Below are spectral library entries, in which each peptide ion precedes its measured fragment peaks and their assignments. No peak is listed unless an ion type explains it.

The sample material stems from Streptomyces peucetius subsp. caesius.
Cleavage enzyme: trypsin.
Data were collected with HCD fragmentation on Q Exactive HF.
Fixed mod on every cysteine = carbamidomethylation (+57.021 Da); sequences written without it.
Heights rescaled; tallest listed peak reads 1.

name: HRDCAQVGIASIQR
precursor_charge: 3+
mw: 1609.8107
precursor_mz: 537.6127
m_z: [158.092, 175.119, 285.116, 286.150, 303.176, 320.634, 384.664, 416.262, 434.198, 462.707, 503.293, 574.331, 612.269, 640.264, 687.412, 727.411, 740.321, 744.437, 768.328, 843.502, 924.406]
rel_int: [0.113, 0.454, 0.199, 0.202, 0.068, 0.145, 0.786, 0.066, 0.084, 0.172, 0.433, 0.796, 0.072, 0.271, 0.212, 0.076, 0.091, 1.000, 0.351, 0.290, 0.196]
ann: ["y1-NH3+", "y1+", "b4++", "y2-NH3+", "y2+", "b5++", "b6++", "y3+", "b7++", "b8++", "y4+", "y5+", "a5+", "b5+", "y6+", "y7-NH3+", "a6+", "y7+", "b6+", "y8+", "b8+"]
ID confidence: high